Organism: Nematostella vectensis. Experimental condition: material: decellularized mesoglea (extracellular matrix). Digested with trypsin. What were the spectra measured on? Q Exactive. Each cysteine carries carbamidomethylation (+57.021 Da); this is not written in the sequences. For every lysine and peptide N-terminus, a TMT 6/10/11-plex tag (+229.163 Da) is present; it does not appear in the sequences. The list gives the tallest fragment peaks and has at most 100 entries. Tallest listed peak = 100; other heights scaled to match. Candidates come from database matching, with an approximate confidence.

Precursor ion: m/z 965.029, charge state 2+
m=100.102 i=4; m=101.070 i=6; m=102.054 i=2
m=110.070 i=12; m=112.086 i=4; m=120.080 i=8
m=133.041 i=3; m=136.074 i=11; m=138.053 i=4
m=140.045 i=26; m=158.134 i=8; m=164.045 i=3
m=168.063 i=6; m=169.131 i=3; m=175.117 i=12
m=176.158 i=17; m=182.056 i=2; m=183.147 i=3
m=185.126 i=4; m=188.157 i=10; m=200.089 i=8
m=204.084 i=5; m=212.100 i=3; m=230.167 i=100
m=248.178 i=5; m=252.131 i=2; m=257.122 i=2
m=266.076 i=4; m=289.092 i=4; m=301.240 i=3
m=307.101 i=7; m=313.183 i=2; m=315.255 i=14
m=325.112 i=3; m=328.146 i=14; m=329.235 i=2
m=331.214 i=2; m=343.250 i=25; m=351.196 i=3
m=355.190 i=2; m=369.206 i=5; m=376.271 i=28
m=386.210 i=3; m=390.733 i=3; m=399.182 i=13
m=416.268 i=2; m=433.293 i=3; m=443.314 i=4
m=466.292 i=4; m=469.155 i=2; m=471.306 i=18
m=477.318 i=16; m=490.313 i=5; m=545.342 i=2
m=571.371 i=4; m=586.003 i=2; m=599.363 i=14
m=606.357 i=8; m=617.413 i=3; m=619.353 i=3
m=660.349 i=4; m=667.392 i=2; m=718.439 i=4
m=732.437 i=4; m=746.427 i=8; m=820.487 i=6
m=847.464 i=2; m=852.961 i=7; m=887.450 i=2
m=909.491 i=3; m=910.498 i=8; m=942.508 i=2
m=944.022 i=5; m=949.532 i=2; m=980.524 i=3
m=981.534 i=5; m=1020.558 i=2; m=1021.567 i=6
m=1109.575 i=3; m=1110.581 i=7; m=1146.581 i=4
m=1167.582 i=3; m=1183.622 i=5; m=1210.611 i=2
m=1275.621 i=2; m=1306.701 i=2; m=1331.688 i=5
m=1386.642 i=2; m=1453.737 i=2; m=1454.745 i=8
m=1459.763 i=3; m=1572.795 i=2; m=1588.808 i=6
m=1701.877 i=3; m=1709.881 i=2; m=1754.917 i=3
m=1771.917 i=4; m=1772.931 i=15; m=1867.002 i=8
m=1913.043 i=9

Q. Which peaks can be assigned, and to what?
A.
376.27 → y1
477.32 → y2
606.36 → y3
820.49 → y5
949.53 → y6
1020.56 → y7
1183.62 → y8
343.25 → b1
471.31 → b2
599.36 → b3
746.43 → b4
909.49 → b5
980.52 → b6
1109.58 → b7
1210.61 → b8
315.26 → a1
443.31 → a2
571.37 → a3
718.44 → a4
101.07 → imm Q
102.05 → imm E
120.08 → imm F
136.07 → imm Y
230.17 → whole tag

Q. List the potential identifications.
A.
  LQQFYAQ(+0.98)TLETK	very high

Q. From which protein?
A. Spectrin beta chain (NEMVEDRAFT_v1g165235, A7S1C0), residues 933 to 944.

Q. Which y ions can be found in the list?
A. y1, y2, y3, y5, y6, y7 and y8.

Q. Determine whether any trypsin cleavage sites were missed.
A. No site was missed.